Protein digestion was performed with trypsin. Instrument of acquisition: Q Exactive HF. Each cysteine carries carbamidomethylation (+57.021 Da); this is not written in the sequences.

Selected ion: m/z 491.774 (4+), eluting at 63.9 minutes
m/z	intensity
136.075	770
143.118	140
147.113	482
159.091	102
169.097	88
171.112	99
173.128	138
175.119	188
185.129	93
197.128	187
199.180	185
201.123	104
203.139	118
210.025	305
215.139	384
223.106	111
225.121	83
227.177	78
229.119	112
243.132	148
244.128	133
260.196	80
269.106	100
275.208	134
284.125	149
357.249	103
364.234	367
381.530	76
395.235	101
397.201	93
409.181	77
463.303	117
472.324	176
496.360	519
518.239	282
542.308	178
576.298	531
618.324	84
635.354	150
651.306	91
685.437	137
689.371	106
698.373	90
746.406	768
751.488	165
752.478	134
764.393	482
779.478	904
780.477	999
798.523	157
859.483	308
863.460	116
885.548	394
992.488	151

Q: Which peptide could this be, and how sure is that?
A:
1. IIHVGDEVEILGLGEDKK - confident

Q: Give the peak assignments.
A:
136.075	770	?
143.118	140	?
147.113	482	y1
159.091	102	?
169.097	88	?
171.112	99	?
173.128	138	?
175.119	188	?
185.129	93	?
197.128	187	?
199.180	185	a2
201.123	104	?
203.139	118	?
210.025	305	?
215.139	384	?
223.106	111	?
225.121	83	?
227.177	78	b2
229.119	112	?
243.132	148	?
244.128	133	?
260.196	80	?
269.106	100	?
275.208	134	y2
284.125	149	?
357.249	103	?
364.234	367	b3
381.530	76	?
395.235	101	?
397.201	93	?
409.181	77	HVGD internal
463.303	117	b4
472.324	176	?
496.360	519	?
518.239	282	?
542.308	178	y10-H2O++
576.298	531	y5
618.324	84	?
635.354	150	b6
651.306	91	?
685.437	137	?
689.371	106	?
698.373	90	?
746.406	768	y7
751.488	165	?
752.478	134	?
764.393	482	b7
779.478	904	?
780.477	999	?
798.523	157	?
859.483	308	y8
863.460	116	b8
885.548	394	?
992.488	151	?

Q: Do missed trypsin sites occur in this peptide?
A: The missed-cleavage count is 1, with no cut after K17.